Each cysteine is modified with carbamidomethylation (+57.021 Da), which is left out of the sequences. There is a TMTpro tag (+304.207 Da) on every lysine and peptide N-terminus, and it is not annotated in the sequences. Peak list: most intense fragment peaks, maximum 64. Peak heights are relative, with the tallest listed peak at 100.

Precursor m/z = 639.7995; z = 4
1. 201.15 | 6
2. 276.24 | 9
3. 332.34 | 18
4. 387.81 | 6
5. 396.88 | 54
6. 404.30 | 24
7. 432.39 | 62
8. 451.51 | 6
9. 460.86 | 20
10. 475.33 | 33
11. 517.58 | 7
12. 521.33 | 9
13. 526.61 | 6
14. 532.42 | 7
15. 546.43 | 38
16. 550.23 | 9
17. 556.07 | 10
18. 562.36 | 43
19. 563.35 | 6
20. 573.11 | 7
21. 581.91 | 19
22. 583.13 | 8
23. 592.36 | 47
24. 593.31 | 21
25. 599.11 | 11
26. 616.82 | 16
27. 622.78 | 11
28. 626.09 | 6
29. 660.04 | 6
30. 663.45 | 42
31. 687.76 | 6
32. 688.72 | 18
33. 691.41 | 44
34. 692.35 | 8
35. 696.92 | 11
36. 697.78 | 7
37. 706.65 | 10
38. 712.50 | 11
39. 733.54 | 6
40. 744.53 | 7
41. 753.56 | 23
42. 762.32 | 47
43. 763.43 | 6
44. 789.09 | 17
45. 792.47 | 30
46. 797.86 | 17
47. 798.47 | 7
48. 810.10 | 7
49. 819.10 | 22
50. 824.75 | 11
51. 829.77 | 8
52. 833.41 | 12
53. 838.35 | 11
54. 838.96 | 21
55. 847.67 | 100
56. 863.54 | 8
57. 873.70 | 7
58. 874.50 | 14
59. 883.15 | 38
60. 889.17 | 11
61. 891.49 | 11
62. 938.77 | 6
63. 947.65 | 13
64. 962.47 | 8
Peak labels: 276.24: y2, 396.88: b5 2+, 404.30: y3, 432.39: b6 2+, 475.33: y4, 521.33: b2, 546.43: b9 2+, 562.36: y5, 563.35: y5 isotope, 592.36: b3, 593.31: b3 isotope, 663.45: b4, 691.41: y6, 692.35: y6 isotope, 696.92: b12 2+, 733.54: y14 2+, 753.56: b13-H2O 2+ or y15-NH3 2+, 789.09: b14-H2O 2+, 792.47: b5, 797.86: b14 2+, 810.10: y16-H2O 2+, 819.10: y16 2+, 833.41: b15 2+, 847.67: y17 2+, 863.54: b6, 883.15: y18 2+, 889.17: b16-H2O 2+, 891.49: y8, 947.65: y19 2+, 962.47: y9
Matches:
#1 SEAAEAGNGAETMAAEAESAQTR - confident
Modified residues: only the fixed ones; Theoretical neutral mass: 2555.1730 Da; Error: -1.6 ppm; Intensity explained: 67%; Backbone bonds with an ion: 15 of 22; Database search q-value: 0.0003; From protein: A-kinase anchor protein 8 (AKAP8, O43823); Position in protein: 644-666; Protein's organism: Homo sapiens

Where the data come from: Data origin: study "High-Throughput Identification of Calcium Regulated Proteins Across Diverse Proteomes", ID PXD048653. The biological material was derived from Homo sapiens. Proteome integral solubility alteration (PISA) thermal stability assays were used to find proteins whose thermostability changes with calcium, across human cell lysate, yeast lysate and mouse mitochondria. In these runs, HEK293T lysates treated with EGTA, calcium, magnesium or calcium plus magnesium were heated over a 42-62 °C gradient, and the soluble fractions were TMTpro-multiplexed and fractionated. Conditions of this sample: strain: HEK293T; material: cell lysate, soluble fraction after heating; treatment: thermal gradient 42-62 °C (PISA); fraction: 2. Enzyme: trypsin. Instrument: Orbitrap Eclipse, CID. Expect fragment mass errors of up to 0.5 m/z.